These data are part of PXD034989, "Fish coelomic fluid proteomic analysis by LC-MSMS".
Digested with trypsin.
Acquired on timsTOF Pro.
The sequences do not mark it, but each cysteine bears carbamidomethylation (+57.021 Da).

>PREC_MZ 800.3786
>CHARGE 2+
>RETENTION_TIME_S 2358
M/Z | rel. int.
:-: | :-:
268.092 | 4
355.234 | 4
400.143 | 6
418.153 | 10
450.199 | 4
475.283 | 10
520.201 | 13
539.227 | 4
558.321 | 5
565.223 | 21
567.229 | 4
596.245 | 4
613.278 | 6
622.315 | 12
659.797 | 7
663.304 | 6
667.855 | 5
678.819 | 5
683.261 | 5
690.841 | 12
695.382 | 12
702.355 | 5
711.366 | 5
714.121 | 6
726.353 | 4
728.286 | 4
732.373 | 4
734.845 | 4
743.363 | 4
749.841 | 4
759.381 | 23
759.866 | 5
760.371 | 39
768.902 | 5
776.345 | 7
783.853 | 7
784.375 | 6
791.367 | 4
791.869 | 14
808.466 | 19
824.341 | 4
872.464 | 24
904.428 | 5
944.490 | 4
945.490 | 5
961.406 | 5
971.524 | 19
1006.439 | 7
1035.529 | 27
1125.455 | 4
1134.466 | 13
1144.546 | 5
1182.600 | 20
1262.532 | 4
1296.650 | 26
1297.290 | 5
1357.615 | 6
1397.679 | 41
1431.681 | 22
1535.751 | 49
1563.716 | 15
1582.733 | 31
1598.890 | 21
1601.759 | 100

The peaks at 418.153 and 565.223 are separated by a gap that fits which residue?
gap=147.070; residue=phenylalanine (F); residue mass=147.068

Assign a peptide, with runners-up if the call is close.
DSTNFYLHM[Oxidation]SQLK - 99%

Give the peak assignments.
- b4-H2O, 400.143
- b4, 418.153
- internal STNF, 450.199
- y4, 475.283
- y5-CH4SO, 558.321
- b5, 565.223
- y5, 622.315
- y11-NH3²⁺, 690.841
- y6-CH4SO, 695.382
- b6, 728.286
- y6, 759.381
- precursor-H2O²⁺, 791.367
- precursor-NH3²⁺, 791.869
- y7-CH4SO, 808.466
- b7-NH3, 824.341
- y7, 872.464
- b8-NH3, 961.406
- y8-CH4SO, 971.524
- y8, 1035.529
- b9, 1125.455
- y9, 1182.600
- y10, 1296.650
- y11, 1397.679

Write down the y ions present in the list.
y4, y5, y6, y7, y8, y9, y10 and y11.

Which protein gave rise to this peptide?
Ig-like domain-containing protein (GSONMT00050917001, A0A060YVB8, Oncorhynchus mykiss), residues 91 to 103 (other genes whose proteins hold it: 3).

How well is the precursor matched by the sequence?
+1.7 ppm, based on a calculated m/z of 800.3772.

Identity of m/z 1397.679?
The ion at m/z 1397.679 is y11, corresponding to the last 11 residues (TNFYLHMSQLK), charge 1+.